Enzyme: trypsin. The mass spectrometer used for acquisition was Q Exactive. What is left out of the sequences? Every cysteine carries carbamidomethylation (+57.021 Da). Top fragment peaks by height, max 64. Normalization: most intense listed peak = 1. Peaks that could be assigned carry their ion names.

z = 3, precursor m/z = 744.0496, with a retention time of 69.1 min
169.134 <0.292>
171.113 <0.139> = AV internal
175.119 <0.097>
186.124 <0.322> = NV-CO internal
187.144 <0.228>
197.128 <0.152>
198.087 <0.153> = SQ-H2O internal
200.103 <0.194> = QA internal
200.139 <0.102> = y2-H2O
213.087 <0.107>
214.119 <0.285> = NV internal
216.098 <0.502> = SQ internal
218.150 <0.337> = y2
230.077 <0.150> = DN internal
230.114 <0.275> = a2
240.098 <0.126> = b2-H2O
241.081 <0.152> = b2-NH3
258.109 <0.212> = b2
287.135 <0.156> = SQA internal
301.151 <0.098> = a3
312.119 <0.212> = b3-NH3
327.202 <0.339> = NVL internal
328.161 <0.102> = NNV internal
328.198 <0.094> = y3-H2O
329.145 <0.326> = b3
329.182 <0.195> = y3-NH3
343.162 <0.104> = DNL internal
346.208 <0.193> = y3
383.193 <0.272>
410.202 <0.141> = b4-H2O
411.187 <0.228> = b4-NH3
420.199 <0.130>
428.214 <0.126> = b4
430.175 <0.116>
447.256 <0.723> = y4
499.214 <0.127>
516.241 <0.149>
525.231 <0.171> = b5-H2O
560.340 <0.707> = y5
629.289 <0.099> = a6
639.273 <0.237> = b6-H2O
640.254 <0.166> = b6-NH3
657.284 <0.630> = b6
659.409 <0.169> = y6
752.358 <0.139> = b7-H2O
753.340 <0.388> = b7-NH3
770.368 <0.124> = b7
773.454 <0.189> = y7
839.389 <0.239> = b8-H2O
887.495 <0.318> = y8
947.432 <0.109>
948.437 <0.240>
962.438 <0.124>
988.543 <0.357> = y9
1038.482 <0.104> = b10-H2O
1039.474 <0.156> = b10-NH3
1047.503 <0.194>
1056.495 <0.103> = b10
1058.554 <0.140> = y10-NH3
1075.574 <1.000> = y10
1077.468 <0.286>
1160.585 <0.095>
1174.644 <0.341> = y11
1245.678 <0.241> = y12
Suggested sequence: QEAVDNLSQAVSTNNVLTQAK [99%]
Mods: none
Mass error: +1.5 ppm
Cleavages seen: 16 of 20
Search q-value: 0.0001